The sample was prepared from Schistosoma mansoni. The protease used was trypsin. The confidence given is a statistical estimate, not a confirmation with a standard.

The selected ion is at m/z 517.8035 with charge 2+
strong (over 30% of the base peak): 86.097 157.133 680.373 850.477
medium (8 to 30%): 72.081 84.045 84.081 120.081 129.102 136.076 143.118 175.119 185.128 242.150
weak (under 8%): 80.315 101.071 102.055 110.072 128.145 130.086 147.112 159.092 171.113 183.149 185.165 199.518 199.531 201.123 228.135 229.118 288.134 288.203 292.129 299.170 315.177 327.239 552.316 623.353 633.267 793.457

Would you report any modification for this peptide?
Modifications to report: none.

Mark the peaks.
175.119 (y1) | 552.316 (y4) | 623.353 (y5) | 680.373 (y6) | 793.457 (y7) | 850.477 (y8) | 185.128 (b2) | 242.150 (b3) | 157.133 (a2) | 143.118 (IG-CO internal) | 171.113 (IG internal) | 228.135 (GIG internal) | 292.129 (GAY internal) | 299.170 (GIGA internal) | 86.097 (L/I immonium) | 136.076 (Y immonium)

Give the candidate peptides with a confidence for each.
1. AIGIGAYLTR: confident, 99%

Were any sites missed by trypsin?
There are none.

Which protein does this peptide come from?
Acetyl-CoA carboxylase (A0A3Q0KKN1), residues 2085 to 2094.